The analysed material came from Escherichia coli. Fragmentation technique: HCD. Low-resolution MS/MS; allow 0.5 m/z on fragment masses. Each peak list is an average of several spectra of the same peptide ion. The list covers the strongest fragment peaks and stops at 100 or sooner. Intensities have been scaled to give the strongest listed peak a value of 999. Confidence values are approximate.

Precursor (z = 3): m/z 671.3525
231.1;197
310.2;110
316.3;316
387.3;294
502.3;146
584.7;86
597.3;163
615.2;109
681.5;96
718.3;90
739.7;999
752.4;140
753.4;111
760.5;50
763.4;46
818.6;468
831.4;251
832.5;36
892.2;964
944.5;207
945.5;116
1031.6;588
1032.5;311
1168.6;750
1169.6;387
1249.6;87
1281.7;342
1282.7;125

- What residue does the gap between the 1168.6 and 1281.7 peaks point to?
  The gap comes to 113.1. The residue that fits is leucine or isoleucine (L/I), residue mass 113.1.

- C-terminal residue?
  Lysine, K.

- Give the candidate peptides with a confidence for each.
  TQFASPVLHSLL[Label:13C(6)]DTDAYK (confidence 99%)

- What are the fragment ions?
  310.2 is y_2 | 584.7 is y_10^2 | 597.3 is y_5 | 615.2 is b_6-NH3 | 739.7 is y_13^2 | 818.6 is y_15^2 | 831.4 is y_7 | 832.5 is y_7 13C | 892.2 is y_16^2 | 944.5 is y_8 | 945.5 is y_8 13C | 1031.6 is y_9 | 1032.5 is y_9 13C | 1168.6 is y_10 | 1169.6 is y_10 13C | 1281.7 is y_11 | 1282.7 is y_11 13C

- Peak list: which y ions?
  y2, y5, y7, y8, y9, y10, y11, y13, y15 and y16.

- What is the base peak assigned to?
  The peak at m/z 739.7 is the ion y_13^2, which here means the last 13 residues (PVLHSLLDTDAYK), charge 2+.

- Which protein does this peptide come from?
  Nicotinate phosphoribosyltransferase (pncB, P18133), residues 2 to 19.